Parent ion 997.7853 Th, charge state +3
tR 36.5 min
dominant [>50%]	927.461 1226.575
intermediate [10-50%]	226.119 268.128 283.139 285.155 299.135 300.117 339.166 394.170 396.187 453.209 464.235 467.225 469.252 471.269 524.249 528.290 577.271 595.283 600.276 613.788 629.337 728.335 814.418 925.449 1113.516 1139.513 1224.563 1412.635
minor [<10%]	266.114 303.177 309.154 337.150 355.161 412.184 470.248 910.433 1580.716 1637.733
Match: unidentified
Precursor neutral mass: 2990.334 Da

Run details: This one is from Homo sapiens. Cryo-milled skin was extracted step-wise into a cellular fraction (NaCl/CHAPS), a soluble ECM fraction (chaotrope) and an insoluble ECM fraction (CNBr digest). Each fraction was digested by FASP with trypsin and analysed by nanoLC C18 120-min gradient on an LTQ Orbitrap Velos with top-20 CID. Proteins were subjected to digestion with trypsin. The spectra were recorded on LTQ Orbitrap Velos.